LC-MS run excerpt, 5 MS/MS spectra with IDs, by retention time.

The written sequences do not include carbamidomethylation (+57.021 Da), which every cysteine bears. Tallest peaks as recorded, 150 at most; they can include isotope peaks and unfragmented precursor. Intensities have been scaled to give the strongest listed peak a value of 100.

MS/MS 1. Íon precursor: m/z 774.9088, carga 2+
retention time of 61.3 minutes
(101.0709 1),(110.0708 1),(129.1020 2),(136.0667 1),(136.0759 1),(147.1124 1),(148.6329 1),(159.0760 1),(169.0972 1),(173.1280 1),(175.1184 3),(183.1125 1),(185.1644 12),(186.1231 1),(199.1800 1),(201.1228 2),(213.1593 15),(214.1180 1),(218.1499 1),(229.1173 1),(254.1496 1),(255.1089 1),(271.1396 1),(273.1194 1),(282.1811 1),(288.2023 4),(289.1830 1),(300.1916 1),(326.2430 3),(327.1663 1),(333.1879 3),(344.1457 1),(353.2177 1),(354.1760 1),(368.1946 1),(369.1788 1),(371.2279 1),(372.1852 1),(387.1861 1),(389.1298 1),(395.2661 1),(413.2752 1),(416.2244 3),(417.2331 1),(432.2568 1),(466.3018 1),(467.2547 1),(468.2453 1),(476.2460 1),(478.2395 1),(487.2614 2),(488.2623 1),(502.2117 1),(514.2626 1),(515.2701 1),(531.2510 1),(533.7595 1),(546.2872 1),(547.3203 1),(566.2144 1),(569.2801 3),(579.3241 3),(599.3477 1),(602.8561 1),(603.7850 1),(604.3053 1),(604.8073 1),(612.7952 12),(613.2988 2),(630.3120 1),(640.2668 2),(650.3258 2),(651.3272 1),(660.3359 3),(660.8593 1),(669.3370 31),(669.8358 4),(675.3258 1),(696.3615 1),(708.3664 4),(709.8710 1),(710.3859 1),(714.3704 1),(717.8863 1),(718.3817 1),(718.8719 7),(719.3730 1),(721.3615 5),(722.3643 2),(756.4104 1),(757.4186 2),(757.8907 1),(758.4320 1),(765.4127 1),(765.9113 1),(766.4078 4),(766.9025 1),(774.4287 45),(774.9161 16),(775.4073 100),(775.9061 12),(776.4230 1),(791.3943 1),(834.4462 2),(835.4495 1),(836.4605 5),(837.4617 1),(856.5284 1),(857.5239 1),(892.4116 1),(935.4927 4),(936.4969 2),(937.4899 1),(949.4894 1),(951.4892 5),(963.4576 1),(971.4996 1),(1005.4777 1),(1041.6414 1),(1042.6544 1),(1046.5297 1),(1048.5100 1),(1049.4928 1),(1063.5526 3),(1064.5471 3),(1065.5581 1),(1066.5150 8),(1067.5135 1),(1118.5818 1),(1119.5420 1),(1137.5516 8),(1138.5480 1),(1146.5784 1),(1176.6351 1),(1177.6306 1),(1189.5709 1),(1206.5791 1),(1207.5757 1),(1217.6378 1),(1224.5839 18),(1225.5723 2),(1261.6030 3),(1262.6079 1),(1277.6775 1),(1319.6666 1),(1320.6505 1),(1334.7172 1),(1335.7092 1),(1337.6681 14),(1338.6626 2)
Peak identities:
ion	m/z
imm. Q	101.07
imm. Y	136.08
y1	175.12
a2	186.12
b2	214.12
b3	271.14
b4-H2O	354.18
b4	372.19
y4	416.22
y9^2+	468.25
y5	487.26
y5 isotope	488.26
y6	650.33
y6 isotope	651.33
b7-H2O	696.36
b7	714.37
y7	721.36
y7 isotope	722.36
precursor-H2O^2+	765.41
precursor-H2O^2+ isotope	765.91
y8	834.45
y8 isotope	835.45
y9	935.49
y9 isotope	936.50
y10-NH3	1046.53
y10	1063.55
y10 isotope	1064.55
y10 2nd isotope	1065.56
y11	1176.64
y11 isotope	1177.63
y12	1277.68
Sequence: VNGTLQTIAYAPGSR via the M+1 peak
P(correct): 0.90
Runners-up: none in contention
Modifications: none
Residues the ladder does not order: V1-N2, P12-S14

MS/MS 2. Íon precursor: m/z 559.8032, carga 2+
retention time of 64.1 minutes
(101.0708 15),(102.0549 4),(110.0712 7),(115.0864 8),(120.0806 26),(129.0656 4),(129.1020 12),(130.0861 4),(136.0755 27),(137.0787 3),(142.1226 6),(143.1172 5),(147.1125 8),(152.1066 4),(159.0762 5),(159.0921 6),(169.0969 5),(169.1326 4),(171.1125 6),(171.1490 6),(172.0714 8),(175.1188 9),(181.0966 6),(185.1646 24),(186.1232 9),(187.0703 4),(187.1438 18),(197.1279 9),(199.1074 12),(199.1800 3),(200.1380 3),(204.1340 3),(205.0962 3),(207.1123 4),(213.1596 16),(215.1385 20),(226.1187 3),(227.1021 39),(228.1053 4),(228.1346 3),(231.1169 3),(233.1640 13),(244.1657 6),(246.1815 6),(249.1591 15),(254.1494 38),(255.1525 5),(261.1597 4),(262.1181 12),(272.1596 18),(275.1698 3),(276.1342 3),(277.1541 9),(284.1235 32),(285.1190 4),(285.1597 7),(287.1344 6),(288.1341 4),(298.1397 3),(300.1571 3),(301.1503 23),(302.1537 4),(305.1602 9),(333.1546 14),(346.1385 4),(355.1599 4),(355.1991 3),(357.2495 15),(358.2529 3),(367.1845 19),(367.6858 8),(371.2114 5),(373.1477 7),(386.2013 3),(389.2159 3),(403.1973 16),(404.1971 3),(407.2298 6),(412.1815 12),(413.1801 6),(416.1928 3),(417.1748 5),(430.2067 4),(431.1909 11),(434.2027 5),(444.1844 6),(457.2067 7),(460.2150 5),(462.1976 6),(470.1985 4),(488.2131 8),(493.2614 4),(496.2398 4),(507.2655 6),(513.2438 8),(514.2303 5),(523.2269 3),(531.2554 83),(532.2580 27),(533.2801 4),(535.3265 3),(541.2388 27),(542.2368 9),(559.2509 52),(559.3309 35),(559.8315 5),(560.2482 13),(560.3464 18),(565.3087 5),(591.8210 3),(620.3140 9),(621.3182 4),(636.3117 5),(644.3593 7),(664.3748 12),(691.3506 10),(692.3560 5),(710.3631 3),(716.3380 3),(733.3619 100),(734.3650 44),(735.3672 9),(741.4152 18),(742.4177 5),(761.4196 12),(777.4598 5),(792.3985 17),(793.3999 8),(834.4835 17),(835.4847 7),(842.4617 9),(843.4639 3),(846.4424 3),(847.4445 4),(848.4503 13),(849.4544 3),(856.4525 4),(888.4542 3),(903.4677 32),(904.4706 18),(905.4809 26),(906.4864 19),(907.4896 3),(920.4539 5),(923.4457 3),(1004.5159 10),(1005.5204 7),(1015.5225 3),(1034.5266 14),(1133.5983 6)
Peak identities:
ion	m/z
imm. E	102.05
imm. F	120.08
y1	175.12
a2	187.14
b2-H2O	197.13
b2	215.14
a3	244.17
b3-H2O	254.15
b3-H2O isotope	255.15
b3	272.16
y2-NH3	305.16
internal NAF	333.15
y6^2+	367.18
y6^2+ isotope	367.69
internal PENA	412.18
internal ENAF	462.20
y4	507.27
internal PENAF	559.25
y5	636.31
y6-NH3	716.34
y6	733.36
y6 isotope	734.37
y6 2nd isotope	735.37
y7	846.44
y7 isotope	847.44
y8	903.47
y8 isotope	904.47
y9	1004.52
y9 isotope	1005.52
Sequence: LTGLPENAFR via the M+1 peak
P(correct): 0.99
Runners-up: none in contention
Modifications: none
Residues the ladder does not order: N7-F9

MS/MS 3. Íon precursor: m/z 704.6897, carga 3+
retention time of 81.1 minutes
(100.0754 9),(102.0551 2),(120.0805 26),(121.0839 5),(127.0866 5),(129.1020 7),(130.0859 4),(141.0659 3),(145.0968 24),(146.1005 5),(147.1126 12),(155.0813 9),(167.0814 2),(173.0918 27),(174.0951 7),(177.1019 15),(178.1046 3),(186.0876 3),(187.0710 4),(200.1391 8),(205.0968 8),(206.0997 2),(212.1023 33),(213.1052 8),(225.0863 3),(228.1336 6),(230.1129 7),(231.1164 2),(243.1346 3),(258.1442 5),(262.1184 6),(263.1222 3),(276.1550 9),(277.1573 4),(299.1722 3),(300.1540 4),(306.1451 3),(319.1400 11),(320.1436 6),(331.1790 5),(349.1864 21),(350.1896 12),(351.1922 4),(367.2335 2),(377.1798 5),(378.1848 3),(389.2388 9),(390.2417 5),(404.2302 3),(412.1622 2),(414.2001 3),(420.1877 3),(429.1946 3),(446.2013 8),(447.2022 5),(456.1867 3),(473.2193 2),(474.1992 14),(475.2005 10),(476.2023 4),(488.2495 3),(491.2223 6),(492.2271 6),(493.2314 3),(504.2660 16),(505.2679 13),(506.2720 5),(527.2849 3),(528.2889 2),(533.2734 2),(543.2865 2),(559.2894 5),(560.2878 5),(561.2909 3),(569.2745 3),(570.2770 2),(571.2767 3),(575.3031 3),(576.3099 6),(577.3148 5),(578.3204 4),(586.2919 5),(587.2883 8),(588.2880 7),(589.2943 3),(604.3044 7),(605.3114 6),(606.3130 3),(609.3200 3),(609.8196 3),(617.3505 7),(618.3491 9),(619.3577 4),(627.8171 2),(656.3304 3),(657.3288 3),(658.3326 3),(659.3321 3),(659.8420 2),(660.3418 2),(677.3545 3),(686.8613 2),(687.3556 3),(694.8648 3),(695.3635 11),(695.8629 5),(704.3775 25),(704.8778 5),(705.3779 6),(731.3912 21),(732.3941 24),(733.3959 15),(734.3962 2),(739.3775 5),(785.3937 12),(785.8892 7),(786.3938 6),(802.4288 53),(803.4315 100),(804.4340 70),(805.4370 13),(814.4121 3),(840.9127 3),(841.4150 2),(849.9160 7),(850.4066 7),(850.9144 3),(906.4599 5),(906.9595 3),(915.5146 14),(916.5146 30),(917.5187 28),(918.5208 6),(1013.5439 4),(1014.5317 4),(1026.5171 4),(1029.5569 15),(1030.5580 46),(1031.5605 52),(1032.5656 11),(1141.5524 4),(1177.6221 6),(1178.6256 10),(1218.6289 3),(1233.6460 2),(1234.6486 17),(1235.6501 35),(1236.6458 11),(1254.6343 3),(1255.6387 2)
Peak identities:
ion	m/z
a1	102.06
b2	187.07
b3	300.15
y5-NH3	559.29
y5-NH3 isotope	560.29
y5-NH3 2nd isotope	561.29
y10^2+	571.28
y5	576.31
y5 isotope	577.31
y5 2nd isotope	578.32
y11^2+	627.82
y12^2+	677.35
y6	739.38
y14^2+	785.39
y14^2+ isotope	785.89
y14^2+ 2nd isotope	786.39
y15-H2O^2+	840.91
y15-H2O^2+ isotope	841.42
y15^2+	849.92
y16^2+	906.46
y16^2+ isotope	906.96
y9	1026.52
y10	1141.55
y11	1254.63
y11 isotope	1255.64
Sequence: EGLLESEVLDSSLYGSEKR via the M+1 peak
P(correct): 0.90
Runners-up: none in contention
Modifications: none
Residues the ladder does not order: E1-G2, S6-E7, S11-L13, G15-R19

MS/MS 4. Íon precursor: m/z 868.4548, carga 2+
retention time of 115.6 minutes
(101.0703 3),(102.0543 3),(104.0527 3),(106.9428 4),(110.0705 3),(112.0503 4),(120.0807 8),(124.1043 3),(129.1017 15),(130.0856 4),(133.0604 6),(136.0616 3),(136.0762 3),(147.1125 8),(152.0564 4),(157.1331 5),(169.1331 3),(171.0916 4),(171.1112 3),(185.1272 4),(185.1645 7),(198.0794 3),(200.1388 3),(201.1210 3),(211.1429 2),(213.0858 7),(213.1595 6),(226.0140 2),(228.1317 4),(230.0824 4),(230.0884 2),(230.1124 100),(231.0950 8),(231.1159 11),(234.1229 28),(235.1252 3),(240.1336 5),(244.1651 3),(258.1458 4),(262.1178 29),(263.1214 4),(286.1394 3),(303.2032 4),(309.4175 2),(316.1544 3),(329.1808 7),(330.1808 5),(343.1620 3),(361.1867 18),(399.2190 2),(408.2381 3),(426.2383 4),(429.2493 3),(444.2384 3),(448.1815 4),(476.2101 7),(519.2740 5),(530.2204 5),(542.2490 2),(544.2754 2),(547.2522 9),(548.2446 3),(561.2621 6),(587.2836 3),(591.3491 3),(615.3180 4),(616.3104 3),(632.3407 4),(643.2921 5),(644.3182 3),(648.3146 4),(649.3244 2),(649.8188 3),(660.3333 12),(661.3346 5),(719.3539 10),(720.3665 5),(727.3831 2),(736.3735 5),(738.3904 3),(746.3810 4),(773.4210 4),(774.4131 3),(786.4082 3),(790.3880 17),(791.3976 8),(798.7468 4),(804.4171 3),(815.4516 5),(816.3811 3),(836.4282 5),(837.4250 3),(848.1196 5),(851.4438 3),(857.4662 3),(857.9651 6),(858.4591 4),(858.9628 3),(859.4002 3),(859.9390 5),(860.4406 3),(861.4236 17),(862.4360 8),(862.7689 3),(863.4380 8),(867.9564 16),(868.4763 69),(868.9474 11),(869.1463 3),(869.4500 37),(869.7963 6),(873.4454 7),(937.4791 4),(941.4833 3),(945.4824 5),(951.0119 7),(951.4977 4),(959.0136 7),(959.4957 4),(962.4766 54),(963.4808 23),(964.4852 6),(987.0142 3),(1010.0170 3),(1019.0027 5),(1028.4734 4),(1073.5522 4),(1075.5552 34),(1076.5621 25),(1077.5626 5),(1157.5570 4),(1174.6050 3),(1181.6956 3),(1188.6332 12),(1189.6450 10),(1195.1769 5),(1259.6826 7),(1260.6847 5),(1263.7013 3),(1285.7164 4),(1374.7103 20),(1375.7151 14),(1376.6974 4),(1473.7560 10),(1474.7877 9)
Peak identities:
ion	m/z
imm. E	102.05
imm. F	120.08
y1-H2O	129.10
y1-NH3	130.09
y1	147.11
internal AL-CO	157.13
internal AL	185.13
a2	234.12
a2 isotope	235.13
b2	262.12
b2 isotope	263.12
internal VDA	286.14
y3	303.20
internal AAAE	343.16
b3	361.19
b4	476.21
y5	519.27
b5-NH3	530.22
b5	547.25
a6	632.34
y6	648.31
b6	660.33
b6 isotope	661.33
y7	719.35
b7	773.42
y8	790.39
y8 isotope	791.40
y9	861.42
b9	945.48
y10	962.48
y10 isotope	963.48
y10 2nd isotope	964.49
y11	1075.56
y11 isotope	1076.56
y11 2nd isotope	1077.56
y12	1188.63
y12 isotope	1189.65
y13	1259.68
y13 isotope	1260.68
y14	1374.71
y14 isotope	1375.72
y15	1473.76
Sequence: NFVDALITAAAESEGVK via the M+1 peak
P(correct): 0.99
Runners-up: none in contention
Modifications: none
Residues the ladder does not order: N1-F2, S13-E14, G15-V16

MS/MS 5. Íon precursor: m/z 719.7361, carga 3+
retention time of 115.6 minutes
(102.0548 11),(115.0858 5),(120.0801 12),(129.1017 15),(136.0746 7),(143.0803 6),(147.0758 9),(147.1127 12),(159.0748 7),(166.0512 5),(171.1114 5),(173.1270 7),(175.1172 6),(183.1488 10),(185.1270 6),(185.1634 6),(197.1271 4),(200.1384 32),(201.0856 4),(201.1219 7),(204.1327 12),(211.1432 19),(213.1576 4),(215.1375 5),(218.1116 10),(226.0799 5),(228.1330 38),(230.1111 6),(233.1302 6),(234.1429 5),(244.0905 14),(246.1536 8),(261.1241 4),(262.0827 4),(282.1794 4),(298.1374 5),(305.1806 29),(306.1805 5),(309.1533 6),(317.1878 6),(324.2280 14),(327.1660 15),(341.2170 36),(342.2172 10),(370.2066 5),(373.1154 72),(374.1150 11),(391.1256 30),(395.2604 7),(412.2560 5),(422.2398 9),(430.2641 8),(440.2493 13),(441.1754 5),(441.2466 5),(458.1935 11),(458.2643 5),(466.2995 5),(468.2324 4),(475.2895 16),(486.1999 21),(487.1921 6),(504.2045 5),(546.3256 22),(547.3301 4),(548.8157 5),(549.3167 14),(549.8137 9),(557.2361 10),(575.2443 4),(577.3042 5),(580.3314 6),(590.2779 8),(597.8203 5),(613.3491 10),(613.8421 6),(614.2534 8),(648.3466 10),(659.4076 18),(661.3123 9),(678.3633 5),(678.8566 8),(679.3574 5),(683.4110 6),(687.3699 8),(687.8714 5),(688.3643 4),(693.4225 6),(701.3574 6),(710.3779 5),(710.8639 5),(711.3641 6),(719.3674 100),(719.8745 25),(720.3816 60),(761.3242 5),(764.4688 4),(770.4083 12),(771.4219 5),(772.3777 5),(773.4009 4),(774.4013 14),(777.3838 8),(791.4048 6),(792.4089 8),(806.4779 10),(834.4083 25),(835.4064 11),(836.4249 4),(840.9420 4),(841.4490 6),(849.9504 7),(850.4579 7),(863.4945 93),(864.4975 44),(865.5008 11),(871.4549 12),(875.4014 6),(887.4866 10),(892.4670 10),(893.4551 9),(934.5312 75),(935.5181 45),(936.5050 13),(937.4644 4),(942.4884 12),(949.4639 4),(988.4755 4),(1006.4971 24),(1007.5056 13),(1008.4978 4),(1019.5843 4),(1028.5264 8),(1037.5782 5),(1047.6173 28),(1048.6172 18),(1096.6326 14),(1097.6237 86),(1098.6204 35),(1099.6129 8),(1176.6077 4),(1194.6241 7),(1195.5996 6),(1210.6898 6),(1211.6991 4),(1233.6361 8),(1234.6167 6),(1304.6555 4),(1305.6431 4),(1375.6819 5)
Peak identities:
ion	m/z
imm. E	102.05
a2	115.09
b2	143.08
y1	175.12
y2	246.15
y3	317.19
b4-H2O	327.17
a5	430.26
b5-H2O	440.25
b5	458.26
y9^2+	468.23
y5	577.30
y6	648.35
y8-CH4SO	770.41
y7	777.38
y17-H2O^2+	792.41
y8	834.41
y8 isotope	835.41
y18-H2O^2+	840.94
y18-NH3^2+	841.45
y18^2+	849.95
y18^2+ isotope	850.46
y9-CH4SO	871.45
y10-CH4SO	942.49
y10-H2O	988.48
y10	1006.50
y10 isotope	1007.51
b12-H2O	1019.58
b12	1037.58
y12	1176.61
y13	1233.64
y14	1304.66
y15	1375.68
Sequence: AATTLPLIAAGGIATGEAM(ox)LAAR via the M+1 peak
P(correct): 0.90
Runners-up: none in contention
Modifications: oxidation on M19
Residues the ladder does not order: T3-L5, P6-I8, M19-L20

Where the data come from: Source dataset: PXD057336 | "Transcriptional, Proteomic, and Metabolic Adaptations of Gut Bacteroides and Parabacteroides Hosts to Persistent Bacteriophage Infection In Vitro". Protein digestion was performed with trypsin. MS/MS on Orbitrap Exploris 480, fragmentation by HCD.